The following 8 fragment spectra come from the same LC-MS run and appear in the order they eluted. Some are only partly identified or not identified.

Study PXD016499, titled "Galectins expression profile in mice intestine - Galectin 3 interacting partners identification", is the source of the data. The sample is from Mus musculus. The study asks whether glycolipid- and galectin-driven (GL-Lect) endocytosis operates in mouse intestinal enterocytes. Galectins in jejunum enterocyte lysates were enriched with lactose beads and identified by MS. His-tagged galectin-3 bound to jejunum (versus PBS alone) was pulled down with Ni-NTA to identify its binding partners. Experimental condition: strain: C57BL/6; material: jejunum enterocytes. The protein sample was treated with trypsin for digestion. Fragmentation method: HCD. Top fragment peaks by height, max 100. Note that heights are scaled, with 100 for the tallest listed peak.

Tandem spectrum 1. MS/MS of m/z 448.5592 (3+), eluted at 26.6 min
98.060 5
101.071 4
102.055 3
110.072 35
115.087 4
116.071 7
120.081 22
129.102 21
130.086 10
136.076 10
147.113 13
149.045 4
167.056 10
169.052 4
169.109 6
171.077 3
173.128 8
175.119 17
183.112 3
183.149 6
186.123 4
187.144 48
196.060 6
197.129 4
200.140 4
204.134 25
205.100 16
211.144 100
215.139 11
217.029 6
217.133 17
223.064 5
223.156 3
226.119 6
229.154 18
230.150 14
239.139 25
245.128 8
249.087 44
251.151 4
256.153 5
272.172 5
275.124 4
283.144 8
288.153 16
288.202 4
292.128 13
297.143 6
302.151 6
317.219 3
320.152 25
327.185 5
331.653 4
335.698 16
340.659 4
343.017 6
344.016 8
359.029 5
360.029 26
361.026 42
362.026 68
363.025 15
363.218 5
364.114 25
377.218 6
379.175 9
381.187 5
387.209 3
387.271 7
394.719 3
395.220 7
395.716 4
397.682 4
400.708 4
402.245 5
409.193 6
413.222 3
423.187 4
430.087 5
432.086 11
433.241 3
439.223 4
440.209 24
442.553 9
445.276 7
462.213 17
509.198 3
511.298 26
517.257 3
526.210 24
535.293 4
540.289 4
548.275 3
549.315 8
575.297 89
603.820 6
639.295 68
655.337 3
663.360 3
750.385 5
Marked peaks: 175.12 y1, 288.20 y2, 402.25 y3, 549.32 y4, 663.36 y5, 750.39 y6, 409.19 b3, 205.10 b3++, 297.14 b5++, 340.66 b6++, 397.68 b7++, 331.65 b6-H2O++, 462.21 b8-H2O++, 442.55 p-NH3+++, 110.07 H immonium, 120.08 F immonium
Candidate: HRDPSSNFNLR via the M+1 peak
Est. probability: 0.85
Alternative assignments: none in contention
Chemical formula: C56H87N21O18 | Protein match: Calpain-13 (Capn13, Q3UW68) | Precursor neutral mass: 1342.656 Da (M+1 peak) | Residues the ladder does not order: H1-D3, P4-S5

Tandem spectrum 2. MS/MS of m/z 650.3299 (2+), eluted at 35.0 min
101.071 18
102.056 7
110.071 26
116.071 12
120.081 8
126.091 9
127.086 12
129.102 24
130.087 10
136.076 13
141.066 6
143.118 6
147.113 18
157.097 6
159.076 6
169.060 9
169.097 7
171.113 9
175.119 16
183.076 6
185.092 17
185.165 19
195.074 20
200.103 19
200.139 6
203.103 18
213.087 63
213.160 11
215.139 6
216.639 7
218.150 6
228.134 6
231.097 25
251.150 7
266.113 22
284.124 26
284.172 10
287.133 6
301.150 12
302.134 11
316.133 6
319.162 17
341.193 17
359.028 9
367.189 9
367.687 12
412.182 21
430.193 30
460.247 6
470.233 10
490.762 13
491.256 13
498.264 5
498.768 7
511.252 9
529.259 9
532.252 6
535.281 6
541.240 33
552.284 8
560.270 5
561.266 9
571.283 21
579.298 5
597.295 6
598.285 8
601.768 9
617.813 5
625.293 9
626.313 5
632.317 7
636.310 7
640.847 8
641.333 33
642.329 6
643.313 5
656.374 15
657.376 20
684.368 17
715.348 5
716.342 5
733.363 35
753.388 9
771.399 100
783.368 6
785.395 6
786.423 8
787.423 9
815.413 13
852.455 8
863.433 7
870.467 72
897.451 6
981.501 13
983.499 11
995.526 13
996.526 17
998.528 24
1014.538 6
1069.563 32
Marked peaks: 147.11 y1, 284.17 y2, 341.19 y3, 470.23 y4, 571.28 y5, 684.37 y6, 771.40 y7, 870.47 y8, 998.53 y9, 1069.56 y10, 535.28 y10++, 231.10 b2, 302.13 b3, 430.19 b4, 529.26 b5, 129.10 y1-H2O, 130.09 y1-NH3, 753.39 y7-H2O, 852.46 y8-H2O, 981.50 y9-NH3, 490.76 y9-H2O++, 491.26 y9-NH3++, 213.09 b2-H2O, 284.12 b3-H2O, 412.18 b4-H2O, 511.25 b5-H2O, 598.29 b6-H2O, 116.07 a1, 203.10 a2, 141.07 int(SA-H2O), 159.08 int(SA), 200.10 int(AQ), 200.14 int(QV-CO), 215.14 int(LT), 228.13 int(QV), 287.13 int(SAQ), 101.07 Q immonium, 102.06 E immonium, 110.07 H immonium
Candidate: [Acetyl]-TSAQVSLTEGHK
Est. probability: 0.80
Alternative assignments: none in contention
Precursor neutral mass: 1298.645 Da

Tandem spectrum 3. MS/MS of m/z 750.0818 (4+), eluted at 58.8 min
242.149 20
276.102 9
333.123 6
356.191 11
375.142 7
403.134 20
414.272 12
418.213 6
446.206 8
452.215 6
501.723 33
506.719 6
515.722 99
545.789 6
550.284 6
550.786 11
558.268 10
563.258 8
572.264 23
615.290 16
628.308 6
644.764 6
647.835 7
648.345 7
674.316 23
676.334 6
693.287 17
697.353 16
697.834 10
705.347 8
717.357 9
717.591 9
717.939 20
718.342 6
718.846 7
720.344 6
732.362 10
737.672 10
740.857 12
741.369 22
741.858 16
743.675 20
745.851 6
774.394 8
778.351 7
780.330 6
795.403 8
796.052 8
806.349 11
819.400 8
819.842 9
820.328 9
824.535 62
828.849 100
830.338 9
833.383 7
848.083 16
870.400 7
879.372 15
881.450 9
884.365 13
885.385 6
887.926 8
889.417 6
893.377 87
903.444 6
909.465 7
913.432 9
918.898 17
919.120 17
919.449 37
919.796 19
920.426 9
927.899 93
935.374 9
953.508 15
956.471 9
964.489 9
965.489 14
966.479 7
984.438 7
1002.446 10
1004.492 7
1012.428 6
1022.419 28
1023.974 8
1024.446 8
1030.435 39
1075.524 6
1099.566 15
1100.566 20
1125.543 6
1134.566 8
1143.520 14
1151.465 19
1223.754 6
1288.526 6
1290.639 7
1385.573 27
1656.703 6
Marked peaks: 563.26 y4, 806.35 y6, 1022.42 y8, 1151.47 y9, 1288.53 y10, 644.76 y10++, 1385.57 y11, 693.29 y11++, 780.33 y13++, 1656.70 y14, 828.85 y14++, 879.37 y15++, 927.90 y16++, 984.44 y17++, 403.13 b4, 615.29 b6, 778.35 b7, 893.38 b8, 1030.44 b9, 515.72 b9++, 1143.52 b10, 572.26 b10++, 819.84 y14-H2O++, 820.33 y14-NH3++, 918.90 y16-H2O++, 1012.43 b9-H2O, 506.72 b9-H2O++, 375.14 a4, 1002.45 a9
Candidate: EGGHIVYDHLPTPSSPHESENEEC[Carbamidomethyl]VR plus a sodium ion in place of a proton (+21.982 Da), site not determined
Est. probability: 0.90
Alternative assignments: none in contention
Protein match: Arginase-2, mitochondrial (Arg2, O08691) | Precursor neutral mass: 2996.298 Da

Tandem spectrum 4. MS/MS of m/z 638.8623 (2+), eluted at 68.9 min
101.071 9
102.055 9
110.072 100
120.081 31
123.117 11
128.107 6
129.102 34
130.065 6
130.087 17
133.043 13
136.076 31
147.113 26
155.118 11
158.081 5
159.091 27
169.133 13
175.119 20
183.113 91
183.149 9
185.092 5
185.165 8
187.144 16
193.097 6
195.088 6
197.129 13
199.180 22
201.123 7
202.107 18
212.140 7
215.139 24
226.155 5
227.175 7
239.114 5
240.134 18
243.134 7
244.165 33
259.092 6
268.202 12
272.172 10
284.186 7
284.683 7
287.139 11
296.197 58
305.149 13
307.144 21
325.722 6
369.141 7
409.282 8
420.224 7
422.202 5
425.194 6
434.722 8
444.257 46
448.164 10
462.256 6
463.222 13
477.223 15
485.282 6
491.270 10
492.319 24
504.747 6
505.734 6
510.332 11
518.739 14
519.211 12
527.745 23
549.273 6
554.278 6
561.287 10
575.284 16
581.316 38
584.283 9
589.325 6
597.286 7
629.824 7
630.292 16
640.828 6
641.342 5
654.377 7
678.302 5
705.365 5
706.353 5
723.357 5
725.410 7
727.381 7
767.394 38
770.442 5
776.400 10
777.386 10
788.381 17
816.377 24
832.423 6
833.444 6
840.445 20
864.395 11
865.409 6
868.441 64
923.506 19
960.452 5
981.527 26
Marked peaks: 175.12 y1, 444.26 y4, 581.32 y5, 767.39 y6, 868.44 y7, 434.72 y7++, 981.53 y8, 491.27 y8++, 183.11 b2, 296.20 b3, 409.28 b4, 510.33 b5, 492.32 b5-H2O, 155.12 a2, 268.20 a3, 425.19 int(TWH), 110.07 H immonium, 159.09 W immonium
Candidate: [Delta:H(2)C(2)]-VGIITWHPTAR
Est. probability: 0.70
Alternative assignments: none in contention
Precursor neutral mass: 1275.710 Da

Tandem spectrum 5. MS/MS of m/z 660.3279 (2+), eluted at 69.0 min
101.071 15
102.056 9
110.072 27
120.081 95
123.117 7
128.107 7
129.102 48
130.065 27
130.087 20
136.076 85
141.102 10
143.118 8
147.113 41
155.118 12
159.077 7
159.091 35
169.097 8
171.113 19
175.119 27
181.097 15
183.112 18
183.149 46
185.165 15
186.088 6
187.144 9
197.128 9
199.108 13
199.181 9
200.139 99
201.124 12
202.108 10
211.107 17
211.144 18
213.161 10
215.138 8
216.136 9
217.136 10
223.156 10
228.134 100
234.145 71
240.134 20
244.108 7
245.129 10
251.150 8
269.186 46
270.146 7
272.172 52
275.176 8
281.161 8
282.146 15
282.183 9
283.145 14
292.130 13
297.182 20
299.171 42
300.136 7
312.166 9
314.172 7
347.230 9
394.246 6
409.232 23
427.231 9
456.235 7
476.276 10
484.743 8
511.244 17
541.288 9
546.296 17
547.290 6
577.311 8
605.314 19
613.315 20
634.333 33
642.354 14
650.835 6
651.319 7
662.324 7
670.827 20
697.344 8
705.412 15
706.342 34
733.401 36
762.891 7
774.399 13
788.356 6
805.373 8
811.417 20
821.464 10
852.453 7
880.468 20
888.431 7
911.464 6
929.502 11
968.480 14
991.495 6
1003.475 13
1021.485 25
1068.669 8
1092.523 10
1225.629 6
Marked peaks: 147.11 y1, 234.15 y2, 347.23 y3, 476.28 y4, 605.31 y5, 1021.49 y8, 511.24 y8++, 1092.52 y9, 228.13 b2, 299.17 b3, 129.10 y1-H2O, 130.09 y1-NH3, 216.14 y2-H2O, 805.37 y6-H2O, 1003.48 y8-H2O, 211.11 b2-NH3, 281.16 b3-H2O, 282.15 b3-NH3, 200.14 a2, 651.32 p-H2O++, 270.15 int(APT), 282.18 int(LAP), 102.06 E immonium, 159.09 W immonium
Candidate: NLAPTW[Dioxidation]EELSK
Est. probability: 0.90
Alternative assignments: none in contention
Chemical formula: C58H90N14O21 | Precursor mass error: +0.6 ppm | Protein match: Thioredoxin domain-containing protein 5 (Txndc5, Q91W90) | Precursor neutral mass: 1318.641 Da | Residues the ladder does not order: N1-L2, P4-W6

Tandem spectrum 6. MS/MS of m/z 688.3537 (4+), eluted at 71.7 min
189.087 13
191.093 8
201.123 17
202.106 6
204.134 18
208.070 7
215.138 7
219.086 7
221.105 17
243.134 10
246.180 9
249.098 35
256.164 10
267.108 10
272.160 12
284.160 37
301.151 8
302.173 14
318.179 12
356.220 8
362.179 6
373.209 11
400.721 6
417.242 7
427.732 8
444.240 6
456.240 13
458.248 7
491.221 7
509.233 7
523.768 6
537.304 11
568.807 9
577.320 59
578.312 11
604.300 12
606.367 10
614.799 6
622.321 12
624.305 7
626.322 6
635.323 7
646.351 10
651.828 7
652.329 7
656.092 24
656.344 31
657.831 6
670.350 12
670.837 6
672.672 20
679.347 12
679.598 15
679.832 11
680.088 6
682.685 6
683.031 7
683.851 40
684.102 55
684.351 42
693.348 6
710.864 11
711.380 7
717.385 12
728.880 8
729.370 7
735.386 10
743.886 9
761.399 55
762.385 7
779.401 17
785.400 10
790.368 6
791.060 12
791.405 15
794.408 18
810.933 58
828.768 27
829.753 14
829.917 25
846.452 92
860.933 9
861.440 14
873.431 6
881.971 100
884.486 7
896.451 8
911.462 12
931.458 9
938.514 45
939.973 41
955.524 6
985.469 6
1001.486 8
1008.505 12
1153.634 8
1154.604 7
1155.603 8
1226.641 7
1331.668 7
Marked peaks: 204.13 y2, 318.18 y3, 417.24 y4, 1153.63 y11, 577.32 y11++, 670.35 y13++, 743.89 y14++, 794.41 y15++, 829.92 y16++, 911.46 y17++, 939.97 y18++, 1008.51 y19++, 672.67 y19+++, 828.77 y23+++, 656.09 y24++++, 267.11 b2, 509.23 b4, 622.32 b5, 301.15 y3-NH3, 729.37 y7-NH3, 568.81 y11-NH3++, 626.32 y12-NH3++, 785.40 y15-H2O++, 931.46 y18-NH3++, 249.10 b2-H2O, 362.18 b3-H2O, 491.22 b4-H2O, 604.30 b5-H2O, 717.39 b6-H2O, 427.73 b7-H2O++, 456.24 b8-H2O++, 683.85 p-H2O++++, 684.10 p-NH3++++, 356.22 int(IEI), 656.34 y24++++ isotope, 684.35 p-NH3++++ isotope
Candidate: [Acetyl]-SHIEIIHGYATFADGPRPTVEVNGK
Est. probability: 0.80
Alternative assignments: none in contention
Precursor neutral mass: 2749.386 Da

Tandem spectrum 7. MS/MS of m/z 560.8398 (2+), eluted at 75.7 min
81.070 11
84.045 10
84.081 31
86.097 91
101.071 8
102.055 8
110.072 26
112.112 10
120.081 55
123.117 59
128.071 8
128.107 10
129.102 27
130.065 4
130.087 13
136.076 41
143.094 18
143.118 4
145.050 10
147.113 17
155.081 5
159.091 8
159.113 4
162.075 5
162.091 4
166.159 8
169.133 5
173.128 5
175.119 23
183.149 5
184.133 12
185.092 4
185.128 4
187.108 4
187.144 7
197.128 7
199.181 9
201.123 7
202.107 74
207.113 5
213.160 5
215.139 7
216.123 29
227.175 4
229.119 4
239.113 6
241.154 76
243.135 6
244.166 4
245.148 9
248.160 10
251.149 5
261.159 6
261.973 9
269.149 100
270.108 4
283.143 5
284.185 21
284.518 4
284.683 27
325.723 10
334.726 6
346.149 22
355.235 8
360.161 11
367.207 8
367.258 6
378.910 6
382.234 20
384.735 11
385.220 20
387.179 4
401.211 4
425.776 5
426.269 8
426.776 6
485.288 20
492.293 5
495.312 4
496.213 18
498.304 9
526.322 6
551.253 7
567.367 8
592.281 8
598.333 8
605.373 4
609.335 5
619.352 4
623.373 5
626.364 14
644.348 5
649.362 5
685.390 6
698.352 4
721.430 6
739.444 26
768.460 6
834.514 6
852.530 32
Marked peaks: 147.11 y1, 248.16 y2, 385.22 y3, 498.30 y4, 626.36 y5, 739.44 y6, 852.53 y7, 269.15 b2, 382.23 b3, 495.31 b4, 623.37 b5, 129.10 y1-H2O, 130.09 y1-NH3, 367.21 y3-H2O, 609.34 y5-NH3, 721.43 y6-H2O, 834.51 y7-H2O, 605.37 b5-H2O, 112.11 a1, 241.15 a2, 355.24 int(ILQ), 492.29 int(LQIH), 84.05 E-H2O immonium, 84.08 K-NH3 immonium, 86.10 L/I immonium, 101.07 Q immonium, 102.06 E immonium, 110.07 H immonium
Candidate: [Delta:H(2)C(2)]-LEILQIHTK
Est. probability: 0.85
Alternative assignments: none in contention
Precursor mass error: -0.1 ppm | Protein match: Transitional endoplasmic reticulum ATPase (Vcp, Q01853) | Precursor neutral mass: 1119.665 Da | Residues the ladder does not order: L1-E2

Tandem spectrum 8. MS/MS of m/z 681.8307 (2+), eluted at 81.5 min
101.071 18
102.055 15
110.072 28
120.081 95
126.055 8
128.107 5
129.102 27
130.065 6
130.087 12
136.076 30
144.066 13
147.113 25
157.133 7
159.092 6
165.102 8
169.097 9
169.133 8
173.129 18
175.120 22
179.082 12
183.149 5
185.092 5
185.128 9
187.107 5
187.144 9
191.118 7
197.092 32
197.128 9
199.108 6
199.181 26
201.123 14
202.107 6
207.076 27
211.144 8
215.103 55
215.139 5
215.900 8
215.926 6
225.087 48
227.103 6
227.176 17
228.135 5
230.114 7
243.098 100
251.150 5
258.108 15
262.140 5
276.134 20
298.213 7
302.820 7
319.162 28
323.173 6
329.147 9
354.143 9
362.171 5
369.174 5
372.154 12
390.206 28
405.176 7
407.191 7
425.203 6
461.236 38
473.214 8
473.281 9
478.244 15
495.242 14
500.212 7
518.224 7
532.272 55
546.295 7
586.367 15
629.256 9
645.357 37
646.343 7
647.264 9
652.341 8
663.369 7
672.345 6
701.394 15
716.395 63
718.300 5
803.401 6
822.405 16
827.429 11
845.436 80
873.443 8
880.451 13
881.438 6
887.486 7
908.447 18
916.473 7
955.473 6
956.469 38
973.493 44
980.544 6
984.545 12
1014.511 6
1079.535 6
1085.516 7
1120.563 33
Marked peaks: 147.11 y1, 262.14 y2, 319.16 y3, 461.24 y5, 532.27 y6, 645.36 y7, 716.40 y8, 845.44 y9, 973.49 y10, 1120.56 y11, 243.10 b2, 518.22 b4, 647.26 b5, 718.30 b6, 129.10 y1-H2O, 130.09 y1-NH3, 827.43 y9-H2O, 956.47 y10-NH3, 478.24 y10-H2O++, 225.09 b2-H2O, 372.15 b3-H2O, 500.21 b4-H2O, 629.26 b5-H2O, 144.07 a1, 215.10 a2, 362.17 a3, 157.13 int(AL-CO), 185.13 int(AL), 230.11 int(QE-CO), 258.11 int(QE), 276.13 int(FQ), 329.15 int(QEA), 405.18 int(FQE), 101.07 Q immonium, 102.06 E immonium, 120.08 F immonium
Candidate: [Acetyl]-EAFQEALAAAGDK
Est. probability: 0.50
Alternative assignments: none in contention
Precursor neutral mass: 1361.647 Da